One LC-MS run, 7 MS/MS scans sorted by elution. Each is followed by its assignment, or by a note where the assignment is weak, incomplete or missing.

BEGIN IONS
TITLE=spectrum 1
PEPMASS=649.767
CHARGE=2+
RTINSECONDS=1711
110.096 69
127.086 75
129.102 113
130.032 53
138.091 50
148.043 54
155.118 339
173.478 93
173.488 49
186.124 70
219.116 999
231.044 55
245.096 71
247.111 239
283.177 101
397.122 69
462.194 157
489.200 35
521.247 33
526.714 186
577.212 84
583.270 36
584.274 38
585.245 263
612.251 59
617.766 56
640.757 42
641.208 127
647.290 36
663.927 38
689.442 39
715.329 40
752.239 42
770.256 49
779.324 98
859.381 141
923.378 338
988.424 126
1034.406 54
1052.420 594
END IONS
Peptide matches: none found

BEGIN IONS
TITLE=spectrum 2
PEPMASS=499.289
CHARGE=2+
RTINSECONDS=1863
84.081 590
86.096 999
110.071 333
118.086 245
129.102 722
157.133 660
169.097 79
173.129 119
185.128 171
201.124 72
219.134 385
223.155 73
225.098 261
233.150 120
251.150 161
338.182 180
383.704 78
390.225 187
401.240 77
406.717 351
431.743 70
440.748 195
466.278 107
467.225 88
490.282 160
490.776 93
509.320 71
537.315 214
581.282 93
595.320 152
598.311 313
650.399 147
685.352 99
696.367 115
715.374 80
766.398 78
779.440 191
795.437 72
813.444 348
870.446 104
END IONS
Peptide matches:
- AIKSHEILS	fair, 75%
- AVKTHIETV	speculative, 15%
Peak identities for the leading candidate:
- 86.096: imm L/I
- 157.133: a2
- 84.081: imm K-NH3
- 219.134: y2
- 813.444: y7
- 110.071: imm H
- 225.098: SH internal
- 537.315: b5
- 779.440: b7
- 390.225: b7²⁺
- 185.128: b2
- 490.282: precursor-H2O²⁺
- 466.278: IKSH internal
- 685.352: y6
- 490.776: precursor-NH3²⁺
- 467.225: SHEI internal
- 201.124: y2-H2O
- 795.437: y7-H2O
- 509.320: a5

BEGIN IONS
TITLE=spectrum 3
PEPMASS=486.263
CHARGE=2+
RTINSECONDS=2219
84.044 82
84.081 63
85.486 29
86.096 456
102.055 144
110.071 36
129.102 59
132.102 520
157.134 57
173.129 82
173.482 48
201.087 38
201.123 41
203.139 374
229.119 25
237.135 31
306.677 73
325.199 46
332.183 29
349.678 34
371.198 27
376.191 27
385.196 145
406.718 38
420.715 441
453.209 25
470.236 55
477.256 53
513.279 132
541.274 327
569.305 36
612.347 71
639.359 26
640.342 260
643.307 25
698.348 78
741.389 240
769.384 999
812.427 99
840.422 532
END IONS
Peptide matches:
- APRSEVEAL	good, 90%
Peak identities:
- 769.384: b7
- 840.422: b8
- 132.102: y1
- 86.096: imm L/I
- 420.715: b8²⁺
- 203.139: y2
- 541.274: b5
- 640.342: b6
- 741.389: a7
- 385.196: b7²⁺
- 102.055: imm E
- 513.279: a5
- 812.427: a8
- 84.044: imm E-H2O
- 698.348: PRSEVE internal
- 612.347: a6
- 470.236: PRSE internal
- 477.256: precursor-H2O²⁺
- 325.199: b3
- 201.123: EV-CO internal
- 201.087: EA internal
- 569.305: PRSEV internal
- 332.183: y3
- 376.191: b7-H2O²⁺
- 229.119: EV internal

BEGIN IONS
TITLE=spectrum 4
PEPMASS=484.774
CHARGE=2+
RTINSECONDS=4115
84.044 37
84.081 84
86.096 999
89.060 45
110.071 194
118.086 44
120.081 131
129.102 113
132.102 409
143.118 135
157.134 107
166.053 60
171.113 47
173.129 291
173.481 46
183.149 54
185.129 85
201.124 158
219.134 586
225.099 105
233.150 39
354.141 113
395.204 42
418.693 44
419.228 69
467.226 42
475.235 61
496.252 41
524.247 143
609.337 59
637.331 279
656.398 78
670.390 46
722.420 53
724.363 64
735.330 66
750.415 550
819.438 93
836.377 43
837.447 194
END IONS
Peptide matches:
- GISHELISL	firm, 98%
Peak identities:
- 86.096: imm L/I
- 219.134: y2
- 750.415: b7
- 132.102: y1
- 637.331: b6
- 837.447: b8
- 110.071: imm H
- 201.124: y2-H2O
- 524.247: b5
- 143.118: a2
- 354.141: SHE internal
- 225.099: SH internal
- 819.438: b8-H2O
- 419.228: b8²⁺
- 609.337: a6
- 722.420: a7
- 171.113: b2
- 467.226: ISHE internal
- 395.204: b4
- 496.252: a5
- 84.044: imm E-H2O

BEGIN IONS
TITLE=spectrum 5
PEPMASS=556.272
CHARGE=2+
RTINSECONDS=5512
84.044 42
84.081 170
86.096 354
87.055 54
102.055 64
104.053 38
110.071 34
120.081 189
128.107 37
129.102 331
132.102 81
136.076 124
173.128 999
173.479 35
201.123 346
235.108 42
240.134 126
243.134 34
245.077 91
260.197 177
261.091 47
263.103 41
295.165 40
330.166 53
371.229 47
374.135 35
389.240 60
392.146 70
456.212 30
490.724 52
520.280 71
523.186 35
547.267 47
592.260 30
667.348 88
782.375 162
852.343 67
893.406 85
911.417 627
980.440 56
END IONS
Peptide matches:
- SLEDFMEKL	firm, 99%
Peak identities:
- 173.128: a2
- 911.417: y7
- 86.096: imm L/I
- 201.123: b2
- 120.081: imm F
- 260.197: y2
- 84.081: imm K-NH3
- 782.375: y6
- 245.077: ED internal
- 667.348: y5
- 893.406: y7-H2O
- 132.102: y1
- 520.280: y4
- 392.146: EDF internal
- 852.343: b7
- 102.055: imm E
- 389.240: y3
- 980.440: b8
- 330.166: b3
- 490.724: b8²⁺
- 371.229: y3-H2O
- 261.091: ME internal
- 547.267: precursor-H2O²⁺
- 84.044: imm E-H2O
- 235.108: DF-CO internal
- 263.103: DF internal
- 104.053: imm M
- 523.186: EDFM internal
- 374.135: EDF-H2O internal
- 243.134: LE internal
- 456.212: y7²⁺
- 592.260: b5

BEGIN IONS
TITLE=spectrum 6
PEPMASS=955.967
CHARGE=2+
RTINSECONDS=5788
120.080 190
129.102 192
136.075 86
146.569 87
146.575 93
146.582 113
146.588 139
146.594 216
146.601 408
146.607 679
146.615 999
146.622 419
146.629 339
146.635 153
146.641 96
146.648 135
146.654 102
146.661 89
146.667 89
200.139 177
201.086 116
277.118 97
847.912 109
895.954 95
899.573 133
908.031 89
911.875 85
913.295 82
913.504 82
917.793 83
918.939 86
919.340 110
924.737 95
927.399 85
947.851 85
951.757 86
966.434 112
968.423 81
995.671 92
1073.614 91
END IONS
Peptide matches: no confident match

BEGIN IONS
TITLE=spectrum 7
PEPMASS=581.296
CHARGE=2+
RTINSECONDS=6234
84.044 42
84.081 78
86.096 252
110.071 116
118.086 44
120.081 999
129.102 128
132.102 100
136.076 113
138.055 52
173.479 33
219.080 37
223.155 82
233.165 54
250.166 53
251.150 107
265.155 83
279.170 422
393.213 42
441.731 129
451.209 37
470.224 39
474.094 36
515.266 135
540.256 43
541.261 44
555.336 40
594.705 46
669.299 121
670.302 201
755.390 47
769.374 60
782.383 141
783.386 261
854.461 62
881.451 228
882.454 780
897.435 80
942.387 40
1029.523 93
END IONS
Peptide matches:
- YSLEYIQFV	tentative, 45%
Peak identities:
- 120.081: imm F
- 86.096: imm L/I
- 136.076: imm Y
- 265.155: y2
- 897.435: b7
- 769.374: b6
- 118.086: y1
- 84.044: imm E-H2O
- 393.213: y3

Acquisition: Origin (species): Homo sapiens. The study characterises the HLA class I immunopeptidome of an Ewing sarcoma cell line expressing HLA-A*02:01 to find presented epitopes of the tumour-associated antigen LOXHD1. Cells were analysed before and after interferon gamma exposure, and the eluted peptides were fractionated into pools before LC-MS. The sample: run type: fraction series; strain: SK-N-MC expressing HLA-A*02:01; material: cells; health: Ewing sarcoma; treatment: interferon gamma; dose: 100 IU/mL; time: 24 h; extract: HLA class I peptides (bb7.2 immunoprecipitation); fraction: 4. No protease was added before measurement. The instrument was Orbitrap Fusion, and the fragmentation method was HCD.